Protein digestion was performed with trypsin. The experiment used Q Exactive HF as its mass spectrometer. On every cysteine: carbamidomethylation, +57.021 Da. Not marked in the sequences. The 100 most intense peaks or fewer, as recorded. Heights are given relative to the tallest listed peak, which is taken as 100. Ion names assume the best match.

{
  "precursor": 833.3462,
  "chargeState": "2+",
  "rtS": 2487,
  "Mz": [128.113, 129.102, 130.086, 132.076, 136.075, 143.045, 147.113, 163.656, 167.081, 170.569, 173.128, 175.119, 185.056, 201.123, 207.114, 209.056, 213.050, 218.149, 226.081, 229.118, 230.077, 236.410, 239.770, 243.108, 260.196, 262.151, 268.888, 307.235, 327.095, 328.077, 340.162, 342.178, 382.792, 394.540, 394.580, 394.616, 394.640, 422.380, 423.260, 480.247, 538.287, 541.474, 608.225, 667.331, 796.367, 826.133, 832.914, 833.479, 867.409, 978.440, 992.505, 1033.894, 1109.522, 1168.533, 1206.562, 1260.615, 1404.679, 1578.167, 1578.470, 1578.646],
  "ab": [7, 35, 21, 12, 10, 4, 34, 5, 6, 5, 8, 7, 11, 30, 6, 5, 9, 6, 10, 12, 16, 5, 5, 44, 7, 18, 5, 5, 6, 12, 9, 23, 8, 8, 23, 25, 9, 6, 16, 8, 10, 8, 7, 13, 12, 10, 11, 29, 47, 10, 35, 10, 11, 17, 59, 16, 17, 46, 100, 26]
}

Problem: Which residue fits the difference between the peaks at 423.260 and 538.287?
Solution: Taking the difference yields 115.027, in agreement with aspartate (D), residue mass 115.027.

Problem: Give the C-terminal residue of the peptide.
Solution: K, that is, lysine.

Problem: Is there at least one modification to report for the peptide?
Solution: Nope.

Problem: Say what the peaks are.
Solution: y1 (147.113) | y2 (260.196) | y3 (423.260) | y4 (538.287) | y5 (667.331) | y6 (796.367) | y7 (867.409) | y10 (1206.562) | b2 (230.077) | y1-H2O (129.102) | y1-NH3 (130.086) | y8-NH3 (978.440) | b2-NH3 (213.050) | b3-H2O (327.095) | b3-NH3 (328.077) | PNQ internal (340.162) | Imm-Y (136.075)

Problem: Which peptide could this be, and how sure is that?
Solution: DNDDPNQAEEDYIK
Conf.: confident, 99%

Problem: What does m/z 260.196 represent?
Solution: It is y2 at m/z 260.196: the last 2 residues (IK), charge 1+.